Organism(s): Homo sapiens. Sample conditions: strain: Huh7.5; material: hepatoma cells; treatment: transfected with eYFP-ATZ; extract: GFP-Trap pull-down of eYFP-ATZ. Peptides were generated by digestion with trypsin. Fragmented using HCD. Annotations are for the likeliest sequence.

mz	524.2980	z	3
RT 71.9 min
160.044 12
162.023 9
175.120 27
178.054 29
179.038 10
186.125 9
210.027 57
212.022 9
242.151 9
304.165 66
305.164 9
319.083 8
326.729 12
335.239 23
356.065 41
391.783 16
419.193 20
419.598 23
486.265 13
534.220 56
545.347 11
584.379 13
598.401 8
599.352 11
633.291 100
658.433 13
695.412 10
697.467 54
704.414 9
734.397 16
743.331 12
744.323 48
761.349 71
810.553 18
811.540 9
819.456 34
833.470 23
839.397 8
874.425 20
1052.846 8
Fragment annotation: y1 +R = 175.120; y2 +E = 304.165; y3 +D = 419.193; y4 +D = 534.220; y5 +V = 633.291; y6 +Q = 761.349; y7 +L = 874.425; b5 = 584.379; b6 +L = 697.467; b7 +L = 810.553; y6-H2O = 743.331; y6-NH3 = 744.323; internal LQ = 242.151
Interpretation: KLKDVLLQVDDER
Confidence in the match: near certain, 99%
Precursor error: -0.3 ppm | Backbone bonds with an ion: 8 of 12 | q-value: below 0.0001 | From protein: Myosin-9 (MYH9, P35579) | Measured neutral mass: 1569.872 Da